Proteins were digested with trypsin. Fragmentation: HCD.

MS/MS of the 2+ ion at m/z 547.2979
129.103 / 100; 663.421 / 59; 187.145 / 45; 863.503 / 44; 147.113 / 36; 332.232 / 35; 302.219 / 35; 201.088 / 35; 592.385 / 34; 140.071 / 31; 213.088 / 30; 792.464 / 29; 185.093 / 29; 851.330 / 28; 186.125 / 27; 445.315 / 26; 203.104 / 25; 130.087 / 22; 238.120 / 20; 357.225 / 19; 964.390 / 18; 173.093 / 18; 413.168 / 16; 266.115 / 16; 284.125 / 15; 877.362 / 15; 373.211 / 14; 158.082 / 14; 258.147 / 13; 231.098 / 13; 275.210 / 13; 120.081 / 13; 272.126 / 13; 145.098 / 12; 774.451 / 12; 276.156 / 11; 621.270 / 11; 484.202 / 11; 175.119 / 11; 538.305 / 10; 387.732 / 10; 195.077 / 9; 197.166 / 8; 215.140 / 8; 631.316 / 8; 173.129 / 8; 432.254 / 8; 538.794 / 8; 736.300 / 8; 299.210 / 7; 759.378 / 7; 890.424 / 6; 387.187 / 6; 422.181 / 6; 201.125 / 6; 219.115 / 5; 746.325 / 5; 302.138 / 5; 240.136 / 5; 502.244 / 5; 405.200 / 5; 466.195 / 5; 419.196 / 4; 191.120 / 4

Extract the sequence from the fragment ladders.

The precursor's neutral mass is 1092.581 Da, given m/z 547.2979 and charge 2+.

Stepping through the y ions from the C-terminus, beginning from water plus a proton (19.018):
y1 147.113: +128.095 = K
y2 275.210: +128.097 = K
y3 332.232: +57.022 = G
y4 445.315: +113.083 = L/I
y5 592.385: +147.070 = F
y6 663.421: +71.036 = A
y7 792.464: +129.043 = E
y8 863.503: +71.039 = A
Delta (MH+ - last y): 230.09 = possibly E + T

For the b series, read from the N-terminus and start from a proton (1.007):
b2 231.098: +230.091 = possibly E + T, or M + V
b3 302.138: +71.040 = A

Result: {230.091}AEAFLGKK, incomplete where a mass is shown. L is written for L/I.

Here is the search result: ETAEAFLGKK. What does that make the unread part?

The gap of 230.091 is ET, calculated 230.090.
Peptide mass: 1092.582 Da (calculated).

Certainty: 99%
Peak labels: {"y1": 147.113, "y2": 275.210, "y3": 332.232, "y4": 445.315, "y5": 592.385, "y6": 663.421, "y7": 792.464, "y8": 863.503, "y8++": 432.254, "b2": 231.098, "b3": 302.138, "y1-H2O": 129.103, "y1-NH3": 130.087, "y7-H2O": 774.451, "y7-H2O++": 387.732, "b2-H2O": 213.088, "b3-H2O": 284.125, "b4-H2O": 413.168, "b5-H2O": 484.202, "a2": 203.104, "prec-NH3++": 538.794, "int. TA-CO": 145.098, "int. TA": 173.093, "int. GK": 186.125, "int. AF-CO": 191.120, "int. AE": 201.088, "int. AF": 219.115, "int. AEA": 272.126, "int. LGK": 299.210, "int. AEAF": 419.196, "imm. F": 120.081}